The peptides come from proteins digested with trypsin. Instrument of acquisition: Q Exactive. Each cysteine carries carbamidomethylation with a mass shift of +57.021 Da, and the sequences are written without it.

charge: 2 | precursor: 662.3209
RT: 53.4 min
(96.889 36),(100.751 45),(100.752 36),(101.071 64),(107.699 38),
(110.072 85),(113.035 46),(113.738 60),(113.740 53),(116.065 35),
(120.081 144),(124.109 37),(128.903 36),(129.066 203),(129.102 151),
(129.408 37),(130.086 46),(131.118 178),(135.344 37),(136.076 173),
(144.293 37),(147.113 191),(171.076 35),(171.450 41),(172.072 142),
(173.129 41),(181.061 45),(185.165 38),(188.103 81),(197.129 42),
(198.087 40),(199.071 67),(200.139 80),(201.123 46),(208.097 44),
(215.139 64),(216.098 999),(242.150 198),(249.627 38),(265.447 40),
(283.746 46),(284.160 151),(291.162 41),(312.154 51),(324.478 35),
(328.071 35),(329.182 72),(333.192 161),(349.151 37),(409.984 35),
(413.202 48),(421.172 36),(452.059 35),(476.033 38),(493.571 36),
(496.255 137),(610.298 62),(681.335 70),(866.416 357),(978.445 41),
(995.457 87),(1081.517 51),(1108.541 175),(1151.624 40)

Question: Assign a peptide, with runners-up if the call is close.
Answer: TNLEGQANYWK
Confidence: very high

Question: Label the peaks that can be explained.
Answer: y1 (147.113); y2 (333.192); y3 (496.255); y4 (610.298); y5 (681.335); y7 (866.416); y8 (995.457); y9 (1108.541); b2 (216.098); b3 (329.182); y1-H2O (129.102); y1-NH3 (130.086); b2-H2O (198.087); b2-NH3 (199.071); b3-NH3 (312.154); a2 (188.103); ANY internal (349.151); imm. Q (101.071); imm. Y (136.076)